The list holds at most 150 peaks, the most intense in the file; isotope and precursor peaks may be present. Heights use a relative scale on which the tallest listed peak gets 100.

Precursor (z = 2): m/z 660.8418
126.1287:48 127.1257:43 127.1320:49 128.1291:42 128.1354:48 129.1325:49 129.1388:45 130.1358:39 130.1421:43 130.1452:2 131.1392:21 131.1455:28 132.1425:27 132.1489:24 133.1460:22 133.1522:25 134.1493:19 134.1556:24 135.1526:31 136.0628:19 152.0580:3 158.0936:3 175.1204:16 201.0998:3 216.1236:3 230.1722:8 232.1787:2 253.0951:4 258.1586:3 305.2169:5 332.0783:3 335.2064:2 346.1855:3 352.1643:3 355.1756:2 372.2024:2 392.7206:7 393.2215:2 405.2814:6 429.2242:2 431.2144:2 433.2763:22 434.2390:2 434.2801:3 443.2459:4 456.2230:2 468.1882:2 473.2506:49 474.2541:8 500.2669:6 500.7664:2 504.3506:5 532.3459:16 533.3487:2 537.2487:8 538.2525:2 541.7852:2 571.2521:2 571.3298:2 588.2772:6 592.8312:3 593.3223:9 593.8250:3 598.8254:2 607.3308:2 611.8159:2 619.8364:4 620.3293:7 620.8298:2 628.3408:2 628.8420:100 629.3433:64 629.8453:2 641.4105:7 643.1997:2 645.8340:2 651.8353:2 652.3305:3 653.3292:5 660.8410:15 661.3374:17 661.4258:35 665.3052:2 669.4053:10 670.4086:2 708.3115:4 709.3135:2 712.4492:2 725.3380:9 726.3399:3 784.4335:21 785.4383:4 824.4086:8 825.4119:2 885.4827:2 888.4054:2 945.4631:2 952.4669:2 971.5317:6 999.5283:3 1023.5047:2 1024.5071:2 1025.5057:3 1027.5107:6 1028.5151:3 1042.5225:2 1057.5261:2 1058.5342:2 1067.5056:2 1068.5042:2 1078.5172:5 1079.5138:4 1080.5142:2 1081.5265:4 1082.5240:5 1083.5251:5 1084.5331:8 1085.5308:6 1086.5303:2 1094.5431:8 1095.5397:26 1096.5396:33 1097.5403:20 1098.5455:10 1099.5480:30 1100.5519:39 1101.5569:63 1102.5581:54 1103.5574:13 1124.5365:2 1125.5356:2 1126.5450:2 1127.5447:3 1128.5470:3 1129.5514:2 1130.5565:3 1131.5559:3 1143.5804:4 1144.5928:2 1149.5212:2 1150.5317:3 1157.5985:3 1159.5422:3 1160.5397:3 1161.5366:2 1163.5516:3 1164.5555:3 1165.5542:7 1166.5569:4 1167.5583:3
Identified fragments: y1+ +R (175.1204); y4+ +TNM[Oxidation] (537.2487); y7+ +VHD (888.4054); b1+ +[TMTpro]-Q (433.2763); b2+ +V (532.3459); b3+ +H (669.4053); b4+ +D (784.4335); b4++ (392.7206); b5+ +T (885.4827); b5++ (443.2459); b6+ +N (999.5283); b6++ (500.2669); y1-NH3+ (158.0936); y2-CH4SO+ (258.1586); y3-CH4SO+ (372.2024); y4-CH4SO+ (473.2506); y5-CH4SO+ (588.2772); y6-CH4SO+ (725.3380); y7-CH4SO+ (824.4086); b5-H2O++ (434.2390); a1+ (405.2814); a2+ (504.3506); a3+ (641.4105); a6+ (971.5317); precursor-CH4SO++ (628.8420); precursor-H2O++ (651.8353); precursor-NH3++ (652.3305); precursor++ (660.8410); whole tag (305.2169); reporter ion (126.1287); reporter ion (127.1257); reporter ion (127.1320); reporter ion (128.1291); reporter ion (128.1354); reporter ion (129.1325); reporter ion (129.1388); reporter ion (130.1358); reporter ion (130.1421); reporter ion (130.1452); reporter ion (131.1392); reporter ion (131.1455); reporter ion (132.1425); reporter ion (132.1489); reporter ion (133.1460); reporter ion (133.1522); reporter ion (134.1493); reporter ion (134.1556); reporter ion (135.1526); b4++ isotope (393.2215); b1+ isotope (434.2801); y4-CH4SO+ isotope (474.2541); b6++ isotope (500.7664); b2+ isotope (533.3487); y4+ isotope (538.2525); precursor-CH4SO++ isotope (629.3433); precursor-CH4SO++ 2nd isotope (629.8453); precursor++ isotope (661.3374); b3+ isotope (670.4086); y6-CH4SO+ isotope (726.3399); b4+ isotope (785.4383); y7-CH4SO+ isotope (825.4119)
Assignment: [TMTpro]-QVHDTNM[Oxidation]R
Estimated confidence: secure
PTMs: a TMTpro tag on the N-terminus and oxidation on M7
Calculated monoisotopic mass: 1319.6577 Da
Bonds covered: 7 of 7
Observed mass: 1319.669 Da

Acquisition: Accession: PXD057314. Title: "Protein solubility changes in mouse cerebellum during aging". Organism of origin: Mus musculus. Enzyme: trypsin. MS2 spectra: HCD, acquired on Orbitrap Exploris 480.